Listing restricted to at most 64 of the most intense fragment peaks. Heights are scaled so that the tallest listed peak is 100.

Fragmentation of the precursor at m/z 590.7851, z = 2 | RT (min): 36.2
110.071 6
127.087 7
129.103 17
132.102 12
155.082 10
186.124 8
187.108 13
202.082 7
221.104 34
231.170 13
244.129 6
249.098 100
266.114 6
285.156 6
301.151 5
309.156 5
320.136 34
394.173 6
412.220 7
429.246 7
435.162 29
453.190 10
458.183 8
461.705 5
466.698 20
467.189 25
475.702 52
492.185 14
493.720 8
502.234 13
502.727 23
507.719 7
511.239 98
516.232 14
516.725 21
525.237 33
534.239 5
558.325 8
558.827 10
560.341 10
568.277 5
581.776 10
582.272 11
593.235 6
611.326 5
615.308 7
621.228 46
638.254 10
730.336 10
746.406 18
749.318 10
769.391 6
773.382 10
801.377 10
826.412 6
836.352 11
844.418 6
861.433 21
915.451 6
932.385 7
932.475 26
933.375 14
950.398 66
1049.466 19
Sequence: (-17.03)-QHADGEKSNVL
Estimated probability: 0.99
Modified residues: cyclisation to pyroglutamate on the N-terminus; Monoisotopic mass: 1179.5520 Da; Explained intensity: 66%; Bonds covered: 9 of 10; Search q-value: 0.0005; Source protein: Prospero homeobox protein 1 (PROX1, Q92786); Protein positions: 60-70; Protein's organism: Homo sapiens
Ions assigned:
immonium H	110.071
y1	132.102
int(SN)	202.082
a2	221.104
y2	231.170
b2	249.098
int(SNV)	301.151
b3	320.136
int(KSNV)	429.246
b4	435.162
b9-H2O²⁺	466.698
b9-NH3²⁺	467.189
b9²⁺	475.702
b5	492.185
b10-H2O²⁺	516.232
b10-NH3²⁺	516.725
b10²⁺	525.237
y5	560.341
precursor-H2O²⁺	581.776
precursor-NH3²⁺	582.272
a6	593.235
b6	621.228
y7	746.406
b7	749.318
b8	836.352
y8	861.433
y9-NH3	915.451
b9-H2O	932.385
y9	932.475
b9-NH3	933.375
b9	950.398
b10	1049.466

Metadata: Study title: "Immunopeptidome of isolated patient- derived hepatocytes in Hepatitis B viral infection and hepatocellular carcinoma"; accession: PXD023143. Sample origin: Homo sapiens. Recorded for this sample: extract: HLA-I bound peptides (immunoprecipitation). No protease step here; the peptides were measured undigested. Fragmentation by HCD; spectra measured on Orbitrap Fusion Lumos.